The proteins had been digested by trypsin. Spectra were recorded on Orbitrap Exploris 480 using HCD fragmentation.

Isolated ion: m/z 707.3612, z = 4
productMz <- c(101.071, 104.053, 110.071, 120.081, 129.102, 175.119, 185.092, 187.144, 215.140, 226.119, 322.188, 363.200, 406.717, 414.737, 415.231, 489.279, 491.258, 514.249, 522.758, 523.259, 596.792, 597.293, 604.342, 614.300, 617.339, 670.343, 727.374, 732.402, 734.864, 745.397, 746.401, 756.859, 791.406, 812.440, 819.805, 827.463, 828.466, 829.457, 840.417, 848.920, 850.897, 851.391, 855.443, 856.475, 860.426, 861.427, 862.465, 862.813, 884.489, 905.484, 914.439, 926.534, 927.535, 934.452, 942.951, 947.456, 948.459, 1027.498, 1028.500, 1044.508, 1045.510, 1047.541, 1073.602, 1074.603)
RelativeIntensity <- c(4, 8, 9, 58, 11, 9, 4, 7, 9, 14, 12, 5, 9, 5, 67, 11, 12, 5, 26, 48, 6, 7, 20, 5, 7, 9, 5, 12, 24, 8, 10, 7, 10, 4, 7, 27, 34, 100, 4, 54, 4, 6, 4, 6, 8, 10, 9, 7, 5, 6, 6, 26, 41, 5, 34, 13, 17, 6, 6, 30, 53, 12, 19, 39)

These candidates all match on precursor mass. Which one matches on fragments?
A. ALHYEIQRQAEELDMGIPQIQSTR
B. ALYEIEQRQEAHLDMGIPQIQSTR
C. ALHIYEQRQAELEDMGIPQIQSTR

Which one? A, ALHYEIQRQAEELDMGIPQIQSTR. Matching the b and y ions to the spectrum gives 17 for A, 12 for B and 15 for C.

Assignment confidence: secure
Ion assignments: [(101.071, "immonium Q"), (104.053, "immonium M"), (110.071, "immonium H"), (175.119, "y1"), (226.119, "int. PQ"), (322.188, "b3"), (363.200, "y3"), (406.717, "y7-NH3^2"), (415.231, "y7^2"), (491.258, "y4"), (604.342, "y5"), (614.300, "b5"), (670.343, "b11^2"), (727.374, "b6"), (732.402, "y6"), (734.864, "b12^2"), (791.406, "b13^2"), (829.457, "y7"), (848.920, "b14^2"), (855.443, "b7"), (914.439, "b15^2"), (942.951, "b16^2")]
Another precursor seems to contribute: TIDRIIDVFPSDQQSQVR (3+, m/z 706.37): b2 215.140, y4 489.279, y5 617.339, y6 745.397, b7 827.463, y7 860.426, b8 926.534, y8 947.456, y9 1044.508, b9 1073.602